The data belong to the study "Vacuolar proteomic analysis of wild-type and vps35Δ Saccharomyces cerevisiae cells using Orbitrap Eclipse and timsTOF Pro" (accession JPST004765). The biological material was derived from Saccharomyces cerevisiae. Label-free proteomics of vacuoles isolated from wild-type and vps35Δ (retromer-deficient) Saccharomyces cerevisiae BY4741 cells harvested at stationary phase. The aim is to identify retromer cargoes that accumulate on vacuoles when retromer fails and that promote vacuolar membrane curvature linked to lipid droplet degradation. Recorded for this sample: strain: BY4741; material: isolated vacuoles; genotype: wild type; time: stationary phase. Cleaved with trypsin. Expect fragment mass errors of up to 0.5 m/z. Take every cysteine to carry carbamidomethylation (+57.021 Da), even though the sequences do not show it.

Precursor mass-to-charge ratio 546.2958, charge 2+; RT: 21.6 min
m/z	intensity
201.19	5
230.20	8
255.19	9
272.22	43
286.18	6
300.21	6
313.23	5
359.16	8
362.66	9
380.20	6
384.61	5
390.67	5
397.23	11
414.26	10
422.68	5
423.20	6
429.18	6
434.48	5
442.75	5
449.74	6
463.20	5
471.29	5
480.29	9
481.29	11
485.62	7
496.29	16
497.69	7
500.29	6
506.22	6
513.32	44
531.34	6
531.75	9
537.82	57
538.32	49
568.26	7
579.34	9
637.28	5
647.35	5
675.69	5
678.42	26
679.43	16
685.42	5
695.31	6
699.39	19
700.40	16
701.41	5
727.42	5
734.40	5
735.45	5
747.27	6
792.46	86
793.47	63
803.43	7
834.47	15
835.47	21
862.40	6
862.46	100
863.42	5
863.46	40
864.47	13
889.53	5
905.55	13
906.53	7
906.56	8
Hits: {"WINVVDAFK": 0.99}
Modified residues: none
Chemical formula: C53H78N12O13
Matched intensity: 33%
Backbone bonds with an ion: 6 of 8
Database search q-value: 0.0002
Source protein: Cys-Gly metallodipeptidase DUG1 (DUG1, P43616)
Residues: 145-153
Measured neutral mass: 1090.577 Da
Cleavage: one end was not made by the enzyme
Stretches of unproven order: A7-K9
Assignments:
* 272.22 = a2
* 300.21 = b2
* 397.23 = b3-NH3
* 414.26 = b3
* 463.20 = y4-NH3
* 480.29 = y4
* 496.29 = b4-NH3
* 513.32 = b4
* 579.34 = y5
* 678.42 = y6
* 699.39 = a6
* 727.42 = b6
* 792.46 = y7
* 905.55 = y8
* 906.53 = y8 M+1